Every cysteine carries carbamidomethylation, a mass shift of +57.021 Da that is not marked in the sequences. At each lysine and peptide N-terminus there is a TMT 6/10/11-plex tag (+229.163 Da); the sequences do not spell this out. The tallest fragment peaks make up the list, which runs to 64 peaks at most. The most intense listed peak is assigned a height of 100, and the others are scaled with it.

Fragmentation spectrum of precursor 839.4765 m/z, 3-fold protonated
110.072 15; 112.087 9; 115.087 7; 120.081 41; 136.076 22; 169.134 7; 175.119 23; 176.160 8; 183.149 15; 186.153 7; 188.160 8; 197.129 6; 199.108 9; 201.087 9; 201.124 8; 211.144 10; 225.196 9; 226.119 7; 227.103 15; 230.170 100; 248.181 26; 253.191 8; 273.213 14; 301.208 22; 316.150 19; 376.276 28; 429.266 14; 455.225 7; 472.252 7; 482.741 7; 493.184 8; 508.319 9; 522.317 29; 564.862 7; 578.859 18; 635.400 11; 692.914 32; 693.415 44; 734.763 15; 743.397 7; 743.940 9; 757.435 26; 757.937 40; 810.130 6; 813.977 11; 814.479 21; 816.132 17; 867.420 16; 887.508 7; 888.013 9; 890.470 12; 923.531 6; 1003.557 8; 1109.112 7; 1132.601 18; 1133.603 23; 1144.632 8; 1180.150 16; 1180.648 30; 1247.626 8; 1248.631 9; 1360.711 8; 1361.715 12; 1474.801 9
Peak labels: 316.150 -> y(3) +PEA | 472.252 -> y(4) +R | 743.397 -> y(7) +ATV | 890.470 -> y(8) +F | 1003.557 -> y(9) +I | 1132.601 -> y(10) +E | 1247.626 -> y(11) +D | 1360.711 -> y(12) +L | 301.208 -> b(1) +A | 429.266 -> b(2) +Q | 522.317 -> b(6)(2+) | 578.859 -> b(7)(2+) +I | 635.400 -> b(8)(2+) +L | 692.914 -> b(9)(2+) +D | 757.435 -> b(10)(2+) +E | 813.977 -> b(11)(2+) +I | 887.508 -> b(12)(2+) +F | 201.087 -> y(2)-H2O | 455.225 -> y(4)-NH3 | 273.213 -> a(1) | 112.087 -> immonium R-NH3 | 120.081 -> immonium F | 230.170 -> cleaved tag | 693.415 -> b(9)(2+) 13C | 757.937 -> b(10)(2+) 13C | 888.013 -> b(12)(2+) 13C | 1133.603 -> y(10) 13C | 1248.631 -> y(11) 13C | 1361.715 -> y(12) 13C
Likeliest peptide: AQGAKEILDEIFATVRPEA (prob. 0.99)
Elemental formula: C107[13C]8H188N26[15N]2O34 | Monoisotopic mass: 2515.4052 Da | Matched intensity: 57% | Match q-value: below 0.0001 | Stretches of unproven order: G3-E6, A13-V15, P17-A19

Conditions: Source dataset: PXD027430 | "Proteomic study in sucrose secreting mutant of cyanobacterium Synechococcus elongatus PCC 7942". Organism: Synechococcus elongatus PCC 7942 = FACHB-805. Recorded for this sample: strain: PCC 7942. The digest was prepared with trypsin. The peptides were measured on Q Exactive HF.